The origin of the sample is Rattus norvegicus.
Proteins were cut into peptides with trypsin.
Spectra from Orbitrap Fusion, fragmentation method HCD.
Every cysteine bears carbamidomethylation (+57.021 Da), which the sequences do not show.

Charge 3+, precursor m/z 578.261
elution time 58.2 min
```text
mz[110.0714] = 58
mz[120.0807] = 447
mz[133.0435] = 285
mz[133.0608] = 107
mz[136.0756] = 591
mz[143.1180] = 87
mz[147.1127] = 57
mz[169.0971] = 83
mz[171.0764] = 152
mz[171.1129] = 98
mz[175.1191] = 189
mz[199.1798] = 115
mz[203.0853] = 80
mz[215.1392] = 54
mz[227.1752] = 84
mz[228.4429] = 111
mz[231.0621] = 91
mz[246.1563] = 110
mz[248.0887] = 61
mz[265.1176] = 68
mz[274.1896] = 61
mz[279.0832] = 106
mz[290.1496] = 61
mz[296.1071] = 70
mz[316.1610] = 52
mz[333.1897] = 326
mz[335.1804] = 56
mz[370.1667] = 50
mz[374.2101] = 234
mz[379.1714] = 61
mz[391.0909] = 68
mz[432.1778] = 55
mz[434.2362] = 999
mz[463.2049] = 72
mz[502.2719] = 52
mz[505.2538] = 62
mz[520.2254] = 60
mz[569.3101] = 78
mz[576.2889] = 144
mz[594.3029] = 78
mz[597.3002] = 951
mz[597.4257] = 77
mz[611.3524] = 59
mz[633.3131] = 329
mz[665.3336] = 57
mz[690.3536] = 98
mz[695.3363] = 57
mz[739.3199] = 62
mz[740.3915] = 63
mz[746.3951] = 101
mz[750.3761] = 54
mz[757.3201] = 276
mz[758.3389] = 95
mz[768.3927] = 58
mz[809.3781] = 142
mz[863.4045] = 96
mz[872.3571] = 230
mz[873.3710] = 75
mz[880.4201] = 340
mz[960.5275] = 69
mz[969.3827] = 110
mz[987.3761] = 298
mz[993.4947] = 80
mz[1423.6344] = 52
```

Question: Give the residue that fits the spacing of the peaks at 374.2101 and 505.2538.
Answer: Gap: 131.0437 | Match: methionine (M) | Residue mass: 131.0405

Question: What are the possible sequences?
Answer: LLM[Oxidation]MAGIDDCYTSAR
Probability: 95%

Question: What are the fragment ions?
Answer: 133.0435: C(cam) immonium, 136.0756: Y immonium, 143.1180: int(GI-CO), 171.1129: int(GI), 175.1191: y1, 199.1798: a2, 203.0853: int(MA), 227.1752: b2, 231.0621: int(DD), 246.1563: y2, 265.1176: int(YT), 279.0832: int(M[Oxidation]M), 290.1496: y5-H2O++, 316.1610: y3-NH3, 333.1897: y3, 370.1667: y6-H2O++, 374.2101: b3, 379.1714: y6++, 391.0909: int(DDC), 434.2362: y4, 463.2049: int(LM[Oxidation]MA), 505.2538: b4, 569.3101: b6-CH4SO, 576.2889: b5, 597.3002: y5, 633.3131: b6, 739.3199: y6-H2O, 746.3951: b7, 872.3571: y7, 969.3827: y8-H2O, 987.3761: y8

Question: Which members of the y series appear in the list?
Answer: y1, y2, y3, y4, y5, y6, y7 and y8.

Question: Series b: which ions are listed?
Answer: b2, b3, b4, b5, b6 and b7.